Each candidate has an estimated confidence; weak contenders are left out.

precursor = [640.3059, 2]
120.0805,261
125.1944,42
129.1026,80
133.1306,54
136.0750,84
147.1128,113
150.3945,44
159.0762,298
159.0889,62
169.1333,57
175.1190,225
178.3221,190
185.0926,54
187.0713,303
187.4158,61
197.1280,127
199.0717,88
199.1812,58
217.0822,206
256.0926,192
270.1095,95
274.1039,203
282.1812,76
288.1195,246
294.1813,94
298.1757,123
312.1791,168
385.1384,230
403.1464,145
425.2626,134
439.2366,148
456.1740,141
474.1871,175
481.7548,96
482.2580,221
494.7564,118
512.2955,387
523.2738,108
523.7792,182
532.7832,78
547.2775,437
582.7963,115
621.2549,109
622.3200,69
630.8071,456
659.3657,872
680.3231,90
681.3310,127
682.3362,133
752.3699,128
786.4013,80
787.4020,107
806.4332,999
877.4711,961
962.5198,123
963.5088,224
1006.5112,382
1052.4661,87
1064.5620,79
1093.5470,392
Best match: DASEAFFSLHR
Confidence in the match: 99%
PTMs: none
Elemental formula: C57H82N16O18
Monoisotopic mass: 1278.5993 Da
Mass error: -1.6 ppm
Bonds covered: 10 of 10
Fragment ions: 120.0805 is immonium F, 159.0762 is a2, 175.1190 is y1, 187.0713 is b2, 199.0717 is int(SE-H2O), 217.0822 is int(SE), 256.0926 is b3-H2O, 270.1095 is int(ASE-H2O), 274.1039 is b3, 288.1195 is int(ASE), 312.1791 is y2, 385.1384 is b4-H2O, 403.1464 is b4, 425.2626 is y3, 439.2366 is y7(2+), 456.1740 is b5-H2O, 474.1871 is b5, 494.7564 is y8-H2O(2+), 512.2955 is y4, 547.2775 is y9(2+), 582.7963 is y10(2+), 621.2549 is b6, 659.3657 is y5, 806.4332 is y6, 877.4711 is y7, 1006.5112 is y8, 1093.5470 is y9

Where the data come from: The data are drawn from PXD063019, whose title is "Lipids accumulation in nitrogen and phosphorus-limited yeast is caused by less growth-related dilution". Species listed for the study: Yarrowia lipolytica and Rhodotorula toruloides. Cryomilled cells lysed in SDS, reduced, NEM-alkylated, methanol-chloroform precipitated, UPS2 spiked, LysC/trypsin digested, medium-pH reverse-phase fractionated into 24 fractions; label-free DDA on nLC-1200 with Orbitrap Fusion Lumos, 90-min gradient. enzyme=trypsin. The fragments were produced by HCD.